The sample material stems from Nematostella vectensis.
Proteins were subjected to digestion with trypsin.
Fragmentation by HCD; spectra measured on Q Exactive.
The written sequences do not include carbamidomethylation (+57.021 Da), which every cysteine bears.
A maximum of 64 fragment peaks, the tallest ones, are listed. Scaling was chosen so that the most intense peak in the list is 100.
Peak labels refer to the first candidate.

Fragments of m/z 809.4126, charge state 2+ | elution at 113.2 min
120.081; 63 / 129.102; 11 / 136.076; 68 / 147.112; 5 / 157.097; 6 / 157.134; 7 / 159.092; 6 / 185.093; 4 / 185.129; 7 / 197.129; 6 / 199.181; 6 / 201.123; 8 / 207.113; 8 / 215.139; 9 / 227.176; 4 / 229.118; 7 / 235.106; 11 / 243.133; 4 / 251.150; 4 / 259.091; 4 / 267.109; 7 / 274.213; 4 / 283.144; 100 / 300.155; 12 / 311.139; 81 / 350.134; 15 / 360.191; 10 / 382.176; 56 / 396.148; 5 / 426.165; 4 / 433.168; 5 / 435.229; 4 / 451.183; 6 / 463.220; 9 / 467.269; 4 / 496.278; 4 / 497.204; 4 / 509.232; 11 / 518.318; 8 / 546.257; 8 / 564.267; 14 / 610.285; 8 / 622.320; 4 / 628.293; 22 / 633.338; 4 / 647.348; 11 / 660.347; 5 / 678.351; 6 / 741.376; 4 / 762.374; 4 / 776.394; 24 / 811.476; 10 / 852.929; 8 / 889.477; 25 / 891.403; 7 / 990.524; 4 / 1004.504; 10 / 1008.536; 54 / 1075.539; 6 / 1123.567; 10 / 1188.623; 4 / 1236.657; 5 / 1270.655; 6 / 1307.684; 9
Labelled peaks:
mz,ion
120.08,imm F
136.08,imm Y
157.13,int(AL-CO)
185.13,int(AL)
199.18,int(LI-CO)
201.12,int(LD-CO)
207.11,int(YA-CO)
215.14,y(2)-H2O
227.18,int(LI)
229.12,int(LD)
235.11,int(YA)
243.13,int(EI)
251.15,int(IH)
259.09,int(EE)
267.11,int(HE)
283.14,a(2)
300.16,int(ALD)
311.14,b(2)
382.18,b(3)
396.15,int(HEE)
463.22,int(YALD)
509.23,int(IHEE)
610.29,b(5)
628.29,y(5)
647.35,int(PGLIHE)
741.38,y(6)
990.52,b(9)
1008.54,y(9)
1123.57,y(10)
1236.66,y(11)
1307.68,y(12)
Best candidate: FYALDPGLIHEEIT
ID confidence: highly likely, 85%
Modified residues: none | Chemical formula: C76H112N16O23 | Matched intensity: 71% | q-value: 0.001 | Protein match: FERM domain-containing protein (NEMVEDRAFT_v1g126053, A7SPH7) | Location: 94-107 | Taxon: Nematostella vectensis | Observed mass: 1616.811 Da